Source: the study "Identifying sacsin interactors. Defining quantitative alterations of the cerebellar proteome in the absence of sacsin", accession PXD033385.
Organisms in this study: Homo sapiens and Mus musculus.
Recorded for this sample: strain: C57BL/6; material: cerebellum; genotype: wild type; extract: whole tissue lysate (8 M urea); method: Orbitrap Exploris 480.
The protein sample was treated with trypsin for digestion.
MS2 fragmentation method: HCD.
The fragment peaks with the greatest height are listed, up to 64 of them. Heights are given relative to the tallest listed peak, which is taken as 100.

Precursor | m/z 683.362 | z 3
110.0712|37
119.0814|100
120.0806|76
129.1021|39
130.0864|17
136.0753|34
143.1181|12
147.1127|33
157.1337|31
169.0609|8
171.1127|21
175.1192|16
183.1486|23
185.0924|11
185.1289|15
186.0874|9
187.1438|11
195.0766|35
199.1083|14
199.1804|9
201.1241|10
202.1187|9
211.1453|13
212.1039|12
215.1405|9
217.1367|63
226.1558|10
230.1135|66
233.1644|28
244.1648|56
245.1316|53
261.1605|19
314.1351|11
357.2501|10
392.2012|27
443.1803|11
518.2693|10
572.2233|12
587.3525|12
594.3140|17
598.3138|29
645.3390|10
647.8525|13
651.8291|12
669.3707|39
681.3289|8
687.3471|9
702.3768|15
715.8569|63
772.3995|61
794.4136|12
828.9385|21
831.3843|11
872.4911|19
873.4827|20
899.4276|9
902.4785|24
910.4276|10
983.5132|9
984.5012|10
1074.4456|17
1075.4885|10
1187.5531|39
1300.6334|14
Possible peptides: {"MLFLLGADGGCITRQDLPK": "99%"}
Chemical formula: C90H150N24O26S2 | Monoisotopic mass: 2047.0595 Da | Explained intensity: 40% | Backbone bonds with an ion: 10 of 18 | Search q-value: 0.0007 | Protein: NADH-ubiquinone oxidoreductase 75 kDa subunit, mitochondrial (Ndufs1, Q91VD9) | Residues: 544-562
Peak labels:
120.0806 immonium F
715.8569 y14++
217.1367 a2
772.3995 y15++
244.1648 y2
245.1316 b2
129.1021 y1-H2O
147.1127 y1
392.2012 b3
902.4785 y17++
828.9385 y16++
130.0864 y1-NH3
594.3140 y11++
651.8291 y12++
357.2501 y3
226.1558 y2-H2O
687.3471 y13++